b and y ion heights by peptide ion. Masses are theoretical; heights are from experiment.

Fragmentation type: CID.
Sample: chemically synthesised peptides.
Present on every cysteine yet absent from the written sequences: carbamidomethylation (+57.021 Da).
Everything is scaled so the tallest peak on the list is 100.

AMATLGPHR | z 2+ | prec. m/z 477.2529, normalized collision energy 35
175.119 19 y1
203.085 17 b2
274.122 7 b3
290.172 4 y5^2
312.178 2 y2
340.696 11 y6^2
375.170 11 b4
376.214 63 y7^2
409.231 34 y3
441.734 19 y8^2
466.252 100 y4
488.254 9 b5
545.275 5 b6
579.336 41 y5
680.384 33 y6
751.421 50 y7
779.387 12 b8

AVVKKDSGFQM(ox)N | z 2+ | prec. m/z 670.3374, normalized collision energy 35
270.181 13 b3
280.096 16 y2
398.276 4 b4
408.155 13 y3
471.703 4 y8^2
526.371 20 b5
530.793 16 b10^2
535.750 36 y9^2
555.223 12 y4
585.285 100 y10^2
604.311 40 b11^2
612.245 20 y5
634.819 11 y11^2
641.398 34 b6
699.277 23 y6
728.430 19 b7
785.452 11 b8
814.304 15 y7
932.520 52 b9
942.399 52 y8
1060.579 40 b10
1070.494 27 y9
1169.562 15 y10
1207.614 2 b11

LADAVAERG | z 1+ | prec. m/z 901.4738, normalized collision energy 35
371.193 2 b4
470.261 2 b5
541.298 2 b6
602.326 100 y6
717.353 5 y7
826.442 12 b8

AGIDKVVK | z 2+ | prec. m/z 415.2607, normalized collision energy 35
129.066 25 b2
147.113 10 y1
242.150 26 b3
243.140 3 b5^2
294.689 2 y5^2
342.208 2 b7^2
351.231 38 y6^2
357.177 16 b4
379.742 50 y7^2
473.345 16 y4
485.272 3 b5
588.372 100 y5
683.409 9 b7
701.456 17 y6
758.477 4 y7

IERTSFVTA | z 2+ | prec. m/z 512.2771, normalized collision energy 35
191.103 37 y2
243.134 2 b2
290.171 5 y3
399.235 4 b3
417.229 8 b7^2
437.239 3 y4
467.753 76 b8^2
500.283 3 b4
587.315 3 b5
625.319 2 y6
734.383 12 b6
781.420 4 y7
833.452 100 b7
934.499 2 b8

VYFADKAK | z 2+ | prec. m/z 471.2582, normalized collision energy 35
218.150 2 y2
263.139 29 b2
340.192 9 y6^2
346.245 10 y3
410.207 7 b3
421.724 19 y7^2
461.272 19 y4
532.309 19 y5
596.271 7 b5
679.377 100 y6
795.404 3 b7
842.441 6 y7

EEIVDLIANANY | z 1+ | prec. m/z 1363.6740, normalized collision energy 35
471.245 4 b4
481.204 4 y4
586.272 7 b5
665.325 19 y6
699.356 30 b6
812.440 63 b7
883.477 37 b8
893.436 11 y8
997.520 15 b9
1068.557 100 b10
1105.589 7 y10
1182.600 30 b11
1234.631 30 y11

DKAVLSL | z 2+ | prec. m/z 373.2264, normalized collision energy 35
132.102 23 y1
219.134 49 y2
244.129 10 b2
307.679 6 b6^2
315.166 3 b3
332.218 85 y3
414.235 100 b4
431.286 3 y4
502.324 25 y5
527.319 65 b5
614.351 62 b6

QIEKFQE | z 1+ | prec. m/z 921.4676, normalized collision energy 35
276.119 5 y2
371.193 100 b3
423.187 21 y3
499.287 40 b4
551.282 39 y4
646.356 5 b5
774.414 10 b6
793.409 6 y6